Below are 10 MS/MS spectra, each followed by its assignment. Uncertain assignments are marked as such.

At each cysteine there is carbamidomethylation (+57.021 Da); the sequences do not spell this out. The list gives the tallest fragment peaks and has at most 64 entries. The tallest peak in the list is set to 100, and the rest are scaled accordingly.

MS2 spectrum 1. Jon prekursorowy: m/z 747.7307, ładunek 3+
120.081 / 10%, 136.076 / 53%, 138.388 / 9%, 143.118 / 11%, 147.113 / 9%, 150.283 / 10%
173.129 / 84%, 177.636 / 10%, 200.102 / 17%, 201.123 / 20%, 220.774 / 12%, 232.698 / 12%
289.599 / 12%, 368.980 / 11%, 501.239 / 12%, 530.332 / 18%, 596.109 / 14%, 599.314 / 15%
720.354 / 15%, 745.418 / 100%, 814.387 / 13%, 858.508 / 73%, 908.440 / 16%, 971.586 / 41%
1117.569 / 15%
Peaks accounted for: 147.113 = y1 | 530.332 = y5 | 745.418 = y7 | 858.508 = y8 | 971.586 = y9 | 201.123 = b2 | 908.440 = b8 | 173.129 = a2 | 200.102 = internal-AQ | 136.076 = imm. Y
Proposed peptides: {"SIASYKEEYAQLISQAQAIK": 0.90}

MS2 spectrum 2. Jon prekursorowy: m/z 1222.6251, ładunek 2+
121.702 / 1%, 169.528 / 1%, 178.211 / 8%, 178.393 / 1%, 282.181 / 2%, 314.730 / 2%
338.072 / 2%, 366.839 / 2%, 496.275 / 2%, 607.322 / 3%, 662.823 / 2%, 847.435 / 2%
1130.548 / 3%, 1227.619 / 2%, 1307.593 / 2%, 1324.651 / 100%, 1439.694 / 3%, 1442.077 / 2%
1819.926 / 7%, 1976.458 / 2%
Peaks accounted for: 847.435 = y7 | 1130.548 = y10 | 1227.619 = y11 | 1324.651 = y12 | 662.823 = y12 2+ | 1439.694 = y13 | 1819.926 = y17 | 607.322 = b8-H2O | 282.181 = internal-PLA | 496.275 = internal-PAIVD
Proposed peptides: {"GPLASAGAPAIVDPPPADSSEQQLR": 0.90}

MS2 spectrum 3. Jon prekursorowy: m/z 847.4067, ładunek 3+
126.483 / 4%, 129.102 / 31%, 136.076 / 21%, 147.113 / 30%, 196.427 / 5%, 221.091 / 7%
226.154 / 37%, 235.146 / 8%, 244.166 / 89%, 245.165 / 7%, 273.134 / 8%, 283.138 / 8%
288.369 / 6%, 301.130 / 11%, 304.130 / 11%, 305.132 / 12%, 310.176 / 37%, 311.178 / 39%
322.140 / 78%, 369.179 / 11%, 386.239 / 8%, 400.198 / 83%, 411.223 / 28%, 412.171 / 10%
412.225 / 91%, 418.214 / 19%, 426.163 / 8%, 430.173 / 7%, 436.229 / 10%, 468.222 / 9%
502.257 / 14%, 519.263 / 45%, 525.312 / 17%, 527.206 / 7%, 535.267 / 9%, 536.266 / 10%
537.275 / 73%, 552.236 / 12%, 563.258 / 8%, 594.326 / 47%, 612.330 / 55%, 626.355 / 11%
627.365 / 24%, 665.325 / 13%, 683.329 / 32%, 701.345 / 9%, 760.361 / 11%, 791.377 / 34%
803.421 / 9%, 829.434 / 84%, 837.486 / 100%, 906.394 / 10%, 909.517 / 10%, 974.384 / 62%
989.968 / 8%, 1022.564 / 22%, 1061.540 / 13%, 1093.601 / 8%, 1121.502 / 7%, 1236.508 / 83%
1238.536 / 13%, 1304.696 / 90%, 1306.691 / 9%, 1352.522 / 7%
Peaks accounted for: 147.113 = y1 | 244.166 = y2 | 386.239 = y4 | 612.330 = y6 | 837.486 = y8 | 1022.564 = y10 | 1093.601 = y11 | 1304.696 = y13 | 400.198 = b3 | 563.258 = b4 | 791.377 = b6 | 906.394 = b7 | 1121.502 = b9 | 1236.508 = b10 | 129.102 = y1-H2O | 226.154 = y2-H2O | 594.326 = y6-H2O | 273.134 = b4-H2O 2+ | 552.236 = b9-H2O 2+ | 235.146 = a2 | 535.267 = a4 | 283.138 = internal-PNA | 301.130 = internal-HY | 369.179 = internal-PEAA | 430.173 = internal-HYE | 468.222 = internal-PNANA | 136.076 = imm. Y
Proposed peptides: {"YVHYEVDNTDPNANAPKPEAAPK": 0.99}

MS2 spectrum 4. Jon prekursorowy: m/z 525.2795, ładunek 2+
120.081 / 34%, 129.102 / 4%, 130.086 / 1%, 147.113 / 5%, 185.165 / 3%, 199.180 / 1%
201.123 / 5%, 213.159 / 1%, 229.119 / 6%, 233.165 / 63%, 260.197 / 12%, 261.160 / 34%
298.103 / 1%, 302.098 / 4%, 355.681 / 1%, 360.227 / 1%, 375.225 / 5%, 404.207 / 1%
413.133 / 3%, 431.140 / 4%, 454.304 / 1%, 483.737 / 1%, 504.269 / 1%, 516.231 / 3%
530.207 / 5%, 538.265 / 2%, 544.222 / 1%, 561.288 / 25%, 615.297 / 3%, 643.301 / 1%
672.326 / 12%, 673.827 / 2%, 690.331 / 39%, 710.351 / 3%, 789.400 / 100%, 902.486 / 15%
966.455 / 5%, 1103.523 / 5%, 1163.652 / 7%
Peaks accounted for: 147.113 = y1 | 260.197 = y2 | 375.225 = y3 | 504.269 = y4 | 561.288 = y5 | 690.331 = y6 | 789.400 = y7 | 902.486 = y8 | 261.160 = b2 | 360.227 = b3 | 129.102 = y1-H2O | 130.086 = y1-NH3 | 672.326 = y6-H2O | 233.165 = a2 | 185.165 = internal-LV-CO | 201.123 = internal-VE-CO | 213.159 = internal-LV | 229.119 = internal-VE | 302.098 = internal-GED | 431.140 = internal-EGED | 120.081 = imm. F
Proposed peptides: {"FLVEGEDLK": 0.99}

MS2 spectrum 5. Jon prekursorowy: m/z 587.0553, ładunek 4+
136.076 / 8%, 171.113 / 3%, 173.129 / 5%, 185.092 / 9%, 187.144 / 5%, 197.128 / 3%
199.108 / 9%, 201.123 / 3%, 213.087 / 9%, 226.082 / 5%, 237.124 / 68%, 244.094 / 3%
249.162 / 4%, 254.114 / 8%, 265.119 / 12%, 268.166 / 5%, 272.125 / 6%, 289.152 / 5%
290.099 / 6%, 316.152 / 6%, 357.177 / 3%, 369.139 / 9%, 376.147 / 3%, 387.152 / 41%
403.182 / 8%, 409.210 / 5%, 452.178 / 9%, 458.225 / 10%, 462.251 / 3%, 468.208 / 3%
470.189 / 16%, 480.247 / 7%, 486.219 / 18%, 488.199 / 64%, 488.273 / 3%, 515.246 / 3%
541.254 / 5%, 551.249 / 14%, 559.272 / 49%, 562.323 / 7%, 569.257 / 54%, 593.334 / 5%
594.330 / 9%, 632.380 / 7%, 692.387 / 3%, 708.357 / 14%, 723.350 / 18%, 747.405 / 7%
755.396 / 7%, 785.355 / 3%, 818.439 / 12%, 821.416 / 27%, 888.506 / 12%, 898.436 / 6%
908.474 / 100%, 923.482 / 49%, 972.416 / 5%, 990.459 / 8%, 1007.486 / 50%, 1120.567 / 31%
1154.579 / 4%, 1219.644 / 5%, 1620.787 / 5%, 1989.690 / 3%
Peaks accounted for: 562.323 = y4 | 821.416 = y7 | 1007.486 = y8 | 1120.567 = y9 | 1219.644 = y10 | 1620.787 = y14 | 990.459 = y8-NH3 | 197.128 = b2-H2O | 268.166 = b3-H2O | 594.330 = b6-H2O | 187.144 = a2
Proposed peptides: {"LTAPQTLADNTVIWGSDHHIR": 0.85, "something unlisted": 0.15}

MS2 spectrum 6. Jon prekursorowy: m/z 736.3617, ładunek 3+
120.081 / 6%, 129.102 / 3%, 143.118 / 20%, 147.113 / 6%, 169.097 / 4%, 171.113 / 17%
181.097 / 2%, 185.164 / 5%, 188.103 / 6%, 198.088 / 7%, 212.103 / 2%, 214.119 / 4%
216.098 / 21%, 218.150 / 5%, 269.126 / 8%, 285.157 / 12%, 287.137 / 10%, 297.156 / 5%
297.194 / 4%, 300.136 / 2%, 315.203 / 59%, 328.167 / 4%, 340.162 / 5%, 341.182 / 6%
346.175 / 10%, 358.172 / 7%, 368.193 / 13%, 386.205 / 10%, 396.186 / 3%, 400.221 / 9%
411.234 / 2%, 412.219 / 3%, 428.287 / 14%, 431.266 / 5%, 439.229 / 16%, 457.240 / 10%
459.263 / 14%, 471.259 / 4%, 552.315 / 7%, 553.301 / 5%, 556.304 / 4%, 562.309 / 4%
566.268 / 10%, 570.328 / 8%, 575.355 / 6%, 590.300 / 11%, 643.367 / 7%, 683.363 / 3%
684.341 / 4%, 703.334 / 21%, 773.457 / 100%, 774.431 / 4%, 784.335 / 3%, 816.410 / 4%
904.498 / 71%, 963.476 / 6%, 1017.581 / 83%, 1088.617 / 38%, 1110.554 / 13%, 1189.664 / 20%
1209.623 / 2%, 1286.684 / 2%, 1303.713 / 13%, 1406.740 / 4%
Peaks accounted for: 566.268 = y5 | 703.334 = y6 | 816.410 = y7 | 963.476 = y8 | 1110.554 = y9 | 1209.623 = y10 | 300.136 = b3 | 784.335 = b8-H2O | 120.081 = imm. F
Proposed peptides: {"MPATEQGSPVVFFIHGGNYR": 0.90}

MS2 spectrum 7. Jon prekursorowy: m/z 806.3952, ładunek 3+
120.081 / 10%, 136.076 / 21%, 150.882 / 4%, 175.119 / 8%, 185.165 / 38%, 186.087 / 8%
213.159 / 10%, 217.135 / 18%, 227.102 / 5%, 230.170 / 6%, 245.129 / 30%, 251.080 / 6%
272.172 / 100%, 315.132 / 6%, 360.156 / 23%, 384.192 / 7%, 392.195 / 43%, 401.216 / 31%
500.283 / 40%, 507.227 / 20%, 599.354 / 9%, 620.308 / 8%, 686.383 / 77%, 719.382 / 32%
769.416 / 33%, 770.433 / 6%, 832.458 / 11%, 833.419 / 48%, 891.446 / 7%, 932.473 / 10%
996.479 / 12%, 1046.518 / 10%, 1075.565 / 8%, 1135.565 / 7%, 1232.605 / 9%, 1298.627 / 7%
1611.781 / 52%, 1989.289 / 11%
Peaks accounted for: 175.119 = y1 | 272.172 = y2 | 401.216 = y3 | 500.283 = y4 | 599.354 = y5 | 686.383 = y6 | 833.419 = y7 | 996.479 = y8 | 213.159 = b2 | 719.382 = b6 | 832.458 = b7 | 384.192 = y3-NH3 | 769.416 = y7-CH4SO | 185.165 = a2 | 217.135 = internal-PF-CO | 227.102 = internal-EP | 245.129 = internal-PF | 360.156 = internal-DPF | 392.195 = internal-PFF | 507.227 = internal-DPFF | 120.081 = imm. F | 136.076 = imm. Y
Proposed peptides: {"IVDPFFITSTGENYM(ox)SVVEPR": 0.99}

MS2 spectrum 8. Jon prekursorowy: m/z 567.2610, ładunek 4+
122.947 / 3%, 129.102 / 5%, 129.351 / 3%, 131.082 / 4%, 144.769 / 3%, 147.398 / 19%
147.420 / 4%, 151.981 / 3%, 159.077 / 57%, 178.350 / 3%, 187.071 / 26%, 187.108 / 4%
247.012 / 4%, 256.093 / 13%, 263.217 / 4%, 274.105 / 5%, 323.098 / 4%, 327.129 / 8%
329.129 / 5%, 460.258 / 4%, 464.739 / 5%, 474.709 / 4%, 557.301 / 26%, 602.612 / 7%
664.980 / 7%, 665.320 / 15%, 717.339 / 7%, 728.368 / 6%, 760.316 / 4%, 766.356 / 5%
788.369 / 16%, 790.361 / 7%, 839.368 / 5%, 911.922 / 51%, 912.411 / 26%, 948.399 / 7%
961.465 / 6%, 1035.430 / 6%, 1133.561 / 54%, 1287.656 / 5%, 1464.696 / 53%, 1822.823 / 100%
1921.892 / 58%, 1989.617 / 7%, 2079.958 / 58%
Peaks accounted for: 728.368 = y6 | 1464.696 = y12 | 790.361 = y13 2+ | 1822.823 = y15 | 911.922 = y15 2+ | 1921.892 = y16 | 664.980 = y17 3+ | 2079.958 = y18 | 187.071 = b2 | 274.105 = b3 | 129.102 = y1-H2O | 256.093 = b3-H2O | 327.129 = b4-H2O | 159.077 = a2 | 665.320 = y17 3+ iso1
Proposed peptides: {"DASAVGWDHREDAQTHQSQK": 0.90}

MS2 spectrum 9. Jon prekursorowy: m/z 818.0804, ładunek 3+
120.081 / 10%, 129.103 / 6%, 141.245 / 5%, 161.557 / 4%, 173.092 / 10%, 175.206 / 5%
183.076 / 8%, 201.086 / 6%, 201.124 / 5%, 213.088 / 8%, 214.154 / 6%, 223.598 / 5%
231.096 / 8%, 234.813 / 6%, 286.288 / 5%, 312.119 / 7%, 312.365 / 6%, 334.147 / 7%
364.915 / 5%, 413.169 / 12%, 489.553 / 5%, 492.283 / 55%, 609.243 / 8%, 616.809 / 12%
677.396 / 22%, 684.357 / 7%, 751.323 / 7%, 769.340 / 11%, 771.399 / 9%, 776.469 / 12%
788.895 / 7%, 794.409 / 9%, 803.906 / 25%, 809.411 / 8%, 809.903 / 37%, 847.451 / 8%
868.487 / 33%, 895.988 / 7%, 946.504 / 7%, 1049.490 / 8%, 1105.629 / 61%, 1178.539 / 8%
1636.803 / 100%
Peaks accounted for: 492.283 = y4 | 677.396 = y6 | 776.469 = y7 | 1105.629 = y10 | 201.086 = b2 | 129.103 = y1-H2O | 183.076 = b2-H2O | 312.119 = b3-H2O | 413.169 = b4-H2O | 173.092 = a2 | 334.147 = internal-TMT | 120.081 = imm. F
Proposed peptides: {"EAETMTVTEQNLSELVGKPTFK": 0.60, "something unlisted": 0.40}

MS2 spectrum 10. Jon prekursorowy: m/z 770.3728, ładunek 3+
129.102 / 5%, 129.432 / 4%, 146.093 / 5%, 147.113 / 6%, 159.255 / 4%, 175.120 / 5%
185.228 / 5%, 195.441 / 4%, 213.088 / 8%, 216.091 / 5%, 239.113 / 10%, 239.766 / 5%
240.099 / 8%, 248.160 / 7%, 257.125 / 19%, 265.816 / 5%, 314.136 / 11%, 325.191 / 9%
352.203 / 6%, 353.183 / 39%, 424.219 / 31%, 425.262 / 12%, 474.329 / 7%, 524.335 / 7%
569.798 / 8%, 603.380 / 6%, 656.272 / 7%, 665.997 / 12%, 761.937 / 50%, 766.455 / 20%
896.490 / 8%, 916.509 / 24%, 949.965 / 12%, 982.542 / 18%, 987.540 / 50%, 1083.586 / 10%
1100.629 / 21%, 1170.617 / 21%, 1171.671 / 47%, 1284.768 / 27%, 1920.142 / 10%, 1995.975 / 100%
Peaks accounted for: 175.120 = y1 | 425.262 = y3 | 524.335 = y4 | 766.455 = y6 | 982.542 = y8 | 1083.586 = y9 | 1170.617 = y10 | 949.965 = y18 2+ | 1995.975 = y19 | 213.088 = b2 | 314.136 = b3
Proposed peptides: {"DPTPPMGSGEGLSTSEELVHLR": 0.90}

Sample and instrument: Organisms in this study: Spodoptera frugiperda and Trichoplusia ni. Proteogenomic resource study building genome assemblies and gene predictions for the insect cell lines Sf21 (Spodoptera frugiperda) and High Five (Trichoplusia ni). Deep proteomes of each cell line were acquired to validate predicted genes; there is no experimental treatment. Protease: trypsin. Peaks come from MaxQuant's processed lists, in which most multiply charged fragments are given as 1+.